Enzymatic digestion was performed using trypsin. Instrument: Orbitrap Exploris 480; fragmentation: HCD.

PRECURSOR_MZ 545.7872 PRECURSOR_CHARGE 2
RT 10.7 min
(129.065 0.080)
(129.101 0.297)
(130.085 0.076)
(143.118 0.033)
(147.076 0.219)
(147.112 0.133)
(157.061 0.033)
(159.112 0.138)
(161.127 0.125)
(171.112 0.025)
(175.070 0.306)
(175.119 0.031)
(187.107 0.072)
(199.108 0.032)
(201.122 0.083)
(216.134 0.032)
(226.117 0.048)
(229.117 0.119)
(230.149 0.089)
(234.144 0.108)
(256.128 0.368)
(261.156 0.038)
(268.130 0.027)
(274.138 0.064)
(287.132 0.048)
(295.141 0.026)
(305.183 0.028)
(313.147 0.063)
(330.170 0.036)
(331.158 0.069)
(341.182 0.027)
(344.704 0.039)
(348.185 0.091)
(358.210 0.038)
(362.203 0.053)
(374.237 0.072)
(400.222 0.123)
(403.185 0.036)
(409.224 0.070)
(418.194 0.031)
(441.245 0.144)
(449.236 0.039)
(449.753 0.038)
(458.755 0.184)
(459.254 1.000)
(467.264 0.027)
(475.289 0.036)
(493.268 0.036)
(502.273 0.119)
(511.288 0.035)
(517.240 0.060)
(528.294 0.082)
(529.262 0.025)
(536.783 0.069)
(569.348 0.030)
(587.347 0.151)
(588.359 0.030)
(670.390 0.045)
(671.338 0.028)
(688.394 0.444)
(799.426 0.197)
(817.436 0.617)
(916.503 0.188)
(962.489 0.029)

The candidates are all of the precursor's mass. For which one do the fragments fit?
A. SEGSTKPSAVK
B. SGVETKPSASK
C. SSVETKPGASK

C: SSVETKPGASK. Matching b and y ions: 2 for A, 4 for B and 16 for C.

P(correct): 0.99
Ions assigned: y5 at 459.254, y8 at 817.436, y7 at 688.394, b3-18 at 256.128, b2 at 175.070, y1-18 at 129.101, a2 at 147.076, y8-18 at 799.426, y9 at 916.503, y9^2 at 458.755, y6 at 587.347, y5-18 at 441.245, int SV-28 at 159.112, y1 at 147.112, y8-18^2 at 400.222, int VE at 229.117, y10^2 at 502.273, y2 at 234.144, int TK at 230.149, int VE-28 at 201.122, int GA at 129.065, y1-17 at 130.085, int SV at 187.107, y8^2 at 409.224, parent-18^2 at 536.783, b3 at 274.138, int PGAS at 313.147, y4 at 362.203, int PGA at 226.117, y7-18 at 670.390, y7^2 at 344.704, y9-18^2 at 449.753, y10-18^2 at 493.268, b4 at 403.185, b2-18 at 157.061, y2-18 at 216.134, y3 at 305.183